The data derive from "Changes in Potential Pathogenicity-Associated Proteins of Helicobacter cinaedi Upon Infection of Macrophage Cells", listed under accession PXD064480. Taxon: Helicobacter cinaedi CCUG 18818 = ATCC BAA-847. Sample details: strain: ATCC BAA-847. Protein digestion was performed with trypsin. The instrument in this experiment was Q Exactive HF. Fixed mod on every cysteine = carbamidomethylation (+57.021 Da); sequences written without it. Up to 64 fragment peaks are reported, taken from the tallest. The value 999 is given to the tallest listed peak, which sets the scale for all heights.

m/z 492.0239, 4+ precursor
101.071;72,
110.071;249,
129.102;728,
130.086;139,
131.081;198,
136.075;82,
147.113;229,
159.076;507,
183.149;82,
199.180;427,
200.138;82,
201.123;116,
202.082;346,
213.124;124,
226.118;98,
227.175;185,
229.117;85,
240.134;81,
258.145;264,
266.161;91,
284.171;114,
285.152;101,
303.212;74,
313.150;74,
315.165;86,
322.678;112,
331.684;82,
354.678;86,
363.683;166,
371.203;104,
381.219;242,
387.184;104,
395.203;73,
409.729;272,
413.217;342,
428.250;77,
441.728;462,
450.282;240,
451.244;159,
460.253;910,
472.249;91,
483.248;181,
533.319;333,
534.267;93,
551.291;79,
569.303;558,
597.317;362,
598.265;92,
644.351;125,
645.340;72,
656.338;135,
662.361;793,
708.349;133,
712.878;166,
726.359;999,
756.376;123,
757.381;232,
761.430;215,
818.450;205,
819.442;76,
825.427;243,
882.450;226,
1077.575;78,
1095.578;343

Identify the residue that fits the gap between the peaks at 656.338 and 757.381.
Observed 101.043, residue mass 101.048, matched to threonine (T).

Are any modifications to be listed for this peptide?
Modifications to report: none.

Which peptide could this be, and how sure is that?
ILSNISNKPIQTSPTSHK - 99%

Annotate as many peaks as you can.
101.071 = immonium Q | 110.071 = immonium H | 129.102 = y1-H2O | 130.086 = y1-NH3 | 147.113 = y1 | 199.180 = a2 | 227.175 = b2 | 266.161 = y2-H2O | 284.171 = y2 | 285.152 = y5++ | 315.165 = int. LSN | 371.203 = y3 | 387.184 = int. TSPT | 428.250 = b4 | 472.249 = y4 | 551.291 = y15+++ | 569.303 = y5 | 656.338 = y6 | 712.878 = y13++ | 757.381 = y7 | 1077.575 = y10-H2O | 1095.578 = y10

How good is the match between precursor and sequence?
theoretical_mz=492.0245; error=-1.3 ppm.

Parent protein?
NADH dehydrogenase subunit F (HCBAA847_0673, A0AAI8MN07), residues 7 to 24.